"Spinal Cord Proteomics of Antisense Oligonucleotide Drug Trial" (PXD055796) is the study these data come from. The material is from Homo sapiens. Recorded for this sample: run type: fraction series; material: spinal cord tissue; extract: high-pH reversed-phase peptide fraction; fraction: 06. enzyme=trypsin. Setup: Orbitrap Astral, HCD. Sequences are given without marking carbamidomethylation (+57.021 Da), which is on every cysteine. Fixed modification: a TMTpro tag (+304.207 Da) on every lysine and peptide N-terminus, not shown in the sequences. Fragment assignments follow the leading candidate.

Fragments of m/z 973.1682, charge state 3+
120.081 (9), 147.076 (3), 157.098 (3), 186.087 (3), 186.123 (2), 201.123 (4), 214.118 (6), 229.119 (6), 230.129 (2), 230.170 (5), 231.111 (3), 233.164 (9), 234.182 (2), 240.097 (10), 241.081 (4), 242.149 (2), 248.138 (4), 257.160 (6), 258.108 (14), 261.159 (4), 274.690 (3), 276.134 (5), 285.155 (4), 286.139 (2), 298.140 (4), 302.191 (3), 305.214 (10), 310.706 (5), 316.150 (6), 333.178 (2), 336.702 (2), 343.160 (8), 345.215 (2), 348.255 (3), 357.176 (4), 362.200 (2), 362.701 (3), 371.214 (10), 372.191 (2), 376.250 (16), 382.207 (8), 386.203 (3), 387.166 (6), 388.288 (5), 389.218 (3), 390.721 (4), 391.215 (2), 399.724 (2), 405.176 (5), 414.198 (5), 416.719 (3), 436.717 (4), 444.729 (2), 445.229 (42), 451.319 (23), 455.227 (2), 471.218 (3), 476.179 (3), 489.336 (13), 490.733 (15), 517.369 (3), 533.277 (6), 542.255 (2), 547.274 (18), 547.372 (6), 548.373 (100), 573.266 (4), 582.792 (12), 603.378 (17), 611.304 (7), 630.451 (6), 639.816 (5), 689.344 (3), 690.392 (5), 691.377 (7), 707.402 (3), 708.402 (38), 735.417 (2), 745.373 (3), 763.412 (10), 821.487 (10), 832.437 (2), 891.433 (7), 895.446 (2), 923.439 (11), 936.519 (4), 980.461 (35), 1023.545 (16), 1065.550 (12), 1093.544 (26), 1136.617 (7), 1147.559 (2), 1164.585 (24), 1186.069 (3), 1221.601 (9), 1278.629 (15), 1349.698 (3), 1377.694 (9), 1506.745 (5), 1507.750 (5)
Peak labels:
y2: 548.373
y3: 708.402
b6: 980.461
b7: 1093.544
b8: 1164.585
y1: 451.319
b3: 603.378
y6: 1023.545
b1: 376.250
b10: 1278.629
internal-EQ: 258.108
b2: 489.336
a7: 1065.550
b5: 923.439
y4: 821.487
tag ion: 305.214
internal-EQ-H2O: 240.097
b4: 763.412
internal-FI-CO: 233.164
imm F: 120.081
b11: 1377.694
b9: 1221.601
internal-GGVE: 343.160
y3-NH3: 691.377
internal-GGV: 214.118
internal-ISD: 316.150
internal-EQF-H2O: 387.166
internal-VE: 229.119
y3-H2O: 690.392
b12 isotope: 1507.750
internal-GVEQ: 414.198
internal-QF: 276.134
b12: 1506.745
internal-EQF: 405.176
y5: 936.519
internal-QF-CO: 248.138
internal-VEQ: 357.176
internal-AGGV: 285.155
internal-ISD-H2O: 298.140
internal-FI: 261.159
internal-IS: 201.123
a1: 348.255
internal-AGG: 186.087
y2 2+: 274.690
a11: 1349.698
internal-QFI: 389.218
internal-GV: 157.098
internal-SDIC: 476.179
internal-GVE: 286.139
a4: 735.417
a5: 895.446
b8-NH3: 1147.559
internal-GLA: 242.149
Call: ALNCCGLAGGVEQFISDICPK
Estimated probability: 99%
Formula: C113[13C]14H207N29[15N]4O38S3; Monoisotopic mass: 2916.4793 Da; Bonds covered: 18 of 20; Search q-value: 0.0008; Protein match: CD9 antigen (CD9, P21926); Species: Homo sapiens; Precursor neutral mass: 2916.483 Da; Order not fixed by the main ion series: Q13-I15